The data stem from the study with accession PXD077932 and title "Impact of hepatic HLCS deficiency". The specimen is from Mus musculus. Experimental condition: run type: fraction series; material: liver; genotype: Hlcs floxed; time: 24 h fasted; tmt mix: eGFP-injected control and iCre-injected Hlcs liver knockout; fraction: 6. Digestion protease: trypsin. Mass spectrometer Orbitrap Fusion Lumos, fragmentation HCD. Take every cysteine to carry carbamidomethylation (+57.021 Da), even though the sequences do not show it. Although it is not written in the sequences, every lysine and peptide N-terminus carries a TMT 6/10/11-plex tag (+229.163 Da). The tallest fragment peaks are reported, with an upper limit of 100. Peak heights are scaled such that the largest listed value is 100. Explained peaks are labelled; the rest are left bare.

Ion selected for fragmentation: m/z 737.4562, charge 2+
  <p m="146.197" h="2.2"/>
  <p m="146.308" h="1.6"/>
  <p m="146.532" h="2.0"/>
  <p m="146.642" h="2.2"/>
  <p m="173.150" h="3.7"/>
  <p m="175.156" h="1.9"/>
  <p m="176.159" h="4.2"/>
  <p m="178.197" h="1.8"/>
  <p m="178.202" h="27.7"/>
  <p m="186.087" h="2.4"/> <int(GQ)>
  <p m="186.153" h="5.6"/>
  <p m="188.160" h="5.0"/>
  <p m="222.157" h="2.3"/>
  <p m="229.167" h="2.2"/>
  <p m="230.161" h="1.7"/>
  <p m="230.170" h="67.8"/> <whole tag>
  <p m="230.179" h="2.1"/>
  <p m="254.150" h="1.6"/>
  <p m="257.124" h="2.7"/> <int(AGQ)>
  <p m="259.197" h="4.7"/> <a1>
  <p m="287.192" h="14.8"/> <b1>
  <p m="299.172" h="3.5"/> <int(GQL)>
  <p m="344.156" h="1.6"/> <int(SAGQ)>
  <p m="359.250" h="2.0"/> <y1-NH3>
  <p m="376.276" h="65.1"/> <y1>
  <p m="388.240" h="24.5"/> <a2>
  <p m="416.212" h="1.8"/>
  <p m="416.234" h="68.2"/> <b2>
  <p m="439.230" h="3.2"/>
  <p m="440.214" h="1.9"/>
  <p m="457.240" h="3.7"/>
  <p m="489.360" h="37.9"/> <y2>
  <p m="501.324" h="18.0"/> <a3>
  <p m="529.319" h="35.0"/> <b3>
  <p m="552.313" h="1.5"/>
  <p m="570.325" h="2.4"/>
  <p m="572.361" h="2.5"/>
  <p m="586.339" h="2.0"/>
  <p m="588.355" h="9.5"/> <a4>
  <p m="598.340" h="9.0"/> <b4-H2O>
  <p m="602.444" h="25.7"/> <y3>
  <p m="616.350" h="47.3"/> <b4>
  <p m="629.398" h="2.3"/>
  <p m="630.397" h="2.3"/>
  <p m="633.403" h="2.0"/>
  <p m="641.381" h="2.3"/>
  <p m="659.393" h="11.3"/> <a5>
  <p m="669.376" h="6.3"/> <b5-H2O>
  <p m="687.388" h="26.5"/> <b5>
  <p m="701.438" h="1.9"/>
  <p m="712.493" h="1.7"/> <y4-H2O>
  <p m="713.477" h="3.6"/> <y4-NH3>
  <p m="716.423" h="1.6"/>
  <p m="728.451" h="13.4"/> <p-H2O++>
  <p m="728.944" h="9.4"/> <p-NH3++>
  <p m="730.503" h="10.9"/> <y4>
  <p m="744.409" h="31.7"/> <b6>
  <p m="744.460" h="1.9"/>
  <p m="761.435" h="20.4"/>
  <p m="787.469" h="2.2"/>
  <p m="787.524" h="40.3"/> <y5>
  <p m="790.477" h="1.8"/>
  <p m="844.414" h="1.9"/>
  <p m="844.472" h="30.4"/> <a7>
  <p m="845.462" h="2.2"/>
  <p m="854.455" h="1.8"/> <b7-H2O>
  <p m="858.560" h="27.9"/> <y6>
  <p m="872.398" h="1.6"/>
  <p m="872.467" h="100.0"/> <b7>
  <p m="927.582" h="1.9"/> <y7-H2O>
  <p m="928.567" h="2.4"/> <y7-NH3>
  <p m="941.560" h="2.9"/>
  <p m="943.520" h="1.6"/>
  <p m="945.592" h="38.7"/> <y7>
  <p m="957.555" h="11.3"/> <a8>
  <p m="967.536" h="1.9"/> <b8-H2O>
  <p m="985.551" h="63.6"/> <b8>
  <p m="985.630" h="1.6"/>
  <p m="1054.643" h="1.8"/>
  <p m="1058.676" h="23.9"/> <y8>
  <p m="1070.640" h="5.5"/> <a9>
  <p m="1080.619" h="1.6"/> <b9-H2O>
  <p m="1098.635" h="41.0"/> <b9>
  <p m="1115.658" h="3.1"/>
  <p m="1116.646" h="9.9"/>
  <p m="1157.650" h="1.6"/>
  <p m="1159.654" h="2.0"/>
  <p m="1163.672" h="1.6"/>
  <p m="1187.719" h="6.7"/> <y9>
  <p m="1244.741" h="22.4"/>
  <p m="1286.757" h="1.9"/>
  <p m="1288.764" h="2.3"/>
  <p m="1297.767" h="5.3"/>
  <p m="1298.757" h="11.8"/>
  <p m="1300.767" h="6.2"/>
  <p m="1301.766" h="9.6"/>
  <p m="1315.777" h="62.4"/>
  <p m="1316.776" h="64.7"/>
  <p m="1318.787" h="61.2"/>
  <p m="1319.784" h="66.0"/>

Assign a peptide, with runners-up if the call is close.
GELSAGQLLK
ID confidence: almost certain, 99%